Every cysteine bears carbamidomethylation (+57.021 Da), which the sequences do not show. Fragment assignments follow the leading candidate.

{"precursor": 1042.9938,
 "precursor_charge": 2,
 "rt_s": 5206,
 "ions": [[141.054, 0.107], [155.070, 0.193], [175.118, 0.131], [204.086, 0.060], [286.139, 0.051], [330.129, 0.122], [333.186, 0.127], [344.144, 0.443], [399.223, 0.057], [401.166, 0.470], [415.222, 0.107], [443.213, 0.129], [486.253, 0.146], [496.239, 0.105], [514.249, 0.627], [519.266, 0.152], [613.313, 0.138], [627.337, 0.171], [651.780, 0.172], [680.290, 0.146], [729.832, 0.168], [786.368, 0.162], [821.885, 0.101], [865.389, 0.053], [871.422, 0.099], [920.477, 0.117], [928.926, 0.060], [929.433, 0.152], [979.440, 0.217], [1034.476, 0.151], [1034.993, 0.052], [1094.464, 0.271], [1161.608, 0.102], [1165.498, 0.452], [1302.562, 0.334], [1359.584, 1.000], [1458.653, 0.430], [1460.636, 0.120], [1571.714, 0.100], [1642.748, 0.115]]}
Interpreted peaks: 175.118 -> y1 +R | 333.186 -> y3 +AS | 519.266 -> y4 +W | 865.389 -> y7 +SCV | 979.440 -> y8 +N | 1094.464 -> y9 +D | 1165.498 -> y10 +A | 1302.562 -> y11 +H | 651.780 -> y11 2+ | 1359.584 -> y12 +G | 680.290 -> y12 2+ | 1458.653 -> y13 +V | 729.832 -> y13 2+ | 1571.714 -> y14 +I | 786.368 -> y14 2+ | 1642.748 -> y15 +A | 821.885 -> y15 2+ | 871.422 -> y16 2+ +V | 928.926 -> y17 2+ +D | 344.144 -> b3 +IDD | 443.213 -> b4 +V | 514.249 -> b5 +A | 627.337 -> b6 +I | 920.477 -> b9 +VGH | 496.239 -> b5-H2O | 486.253 -> a5 | 1034.476 -> precursor-NH3 2+ | 286.139 -> int DVA | 330.129 -> int DDV | 399.223 -> int DVAI | 401.166 -> int DDVA
Best match: IDDVAIVGHADNSCVWASR (prob. 0.99)
Error: -0.7 ppm | Share of listed intensity explained: 87% | Protein match: Profilin-3 (PFN3, P60673) | Protein positions: 17-35 | Precursor neutral mass: 2083.973 Da

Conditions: Sample organism: Homo sapiens. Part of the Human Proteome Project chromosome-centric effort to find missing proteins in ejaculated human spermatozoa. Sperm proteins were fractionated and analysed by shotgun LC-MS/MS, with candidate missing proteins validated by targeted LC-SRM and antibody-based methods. Conditions of this sample: material: ejaculated spermatozoa. Cleaved with trypsin. Frag. method: HCD.